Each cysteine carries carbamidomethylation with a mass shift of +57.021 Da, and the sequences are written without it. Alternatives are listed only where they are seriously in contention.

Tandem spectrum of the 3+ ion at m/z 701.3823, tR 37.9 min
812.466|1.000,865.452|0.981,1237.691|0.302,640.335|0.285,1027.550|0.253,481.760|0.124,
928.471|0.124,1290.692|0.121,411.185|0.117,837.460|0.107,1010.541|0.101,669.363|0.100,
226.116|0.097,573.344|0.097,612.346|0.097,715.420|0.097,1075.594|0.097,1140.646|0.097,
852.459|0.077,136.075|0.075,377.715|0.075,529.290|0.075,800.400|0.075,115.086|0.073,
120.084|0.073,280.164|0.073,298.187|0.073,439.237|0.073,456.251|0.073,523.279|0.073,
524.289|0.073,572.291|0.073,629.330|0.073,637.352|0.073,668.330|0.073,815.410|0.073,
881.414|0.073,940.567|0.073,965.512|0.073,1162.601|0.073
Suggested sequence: LDRAPSPQPLSQPAASTLPR (prob. 0.90)
Modifications: none | Elemental formula: C91H152N28O29 | Calculated monoisotopic mass: 2101.1280 Da | Mass error: -1.4 ppm | Matched intensity: 71% | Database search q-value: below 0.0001 | Observed mass: 2101.125 Da
Peak assignments:
573.344  y5
715.420  y7
812.466  y8
1027.550  y10
1140.646  y11
1237.691  y12
456.251  b4
640.335  b6
865.452  b8
481.760  b9 2+
1075.594  b10
1162.601  b11
1290.692  b12
1010.541  y10-NH3
439.237  b4-NH3
529.290  b10-H2O 2+
800.400  b16-NH3 2+
612.346  a6
837.460  a8

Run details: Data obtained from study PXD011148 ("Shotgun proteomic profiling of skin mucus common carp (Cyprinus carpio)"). Material from Cyprinus carpio was analysed. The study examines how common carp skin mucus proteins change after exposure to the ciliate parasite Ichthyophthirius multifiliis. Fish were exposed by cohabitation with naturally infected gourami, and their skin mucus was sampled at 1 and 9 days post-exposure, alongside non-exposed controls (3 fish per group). Experimental condition: material: skin mucus; treatment: Ichthyophthirius multifiliis exposure by cohabitation; time: 9 days post-exposure; group: exposed 9 days. For digestion, trypsin was used. These spectra were measured on TripleTOF 5600.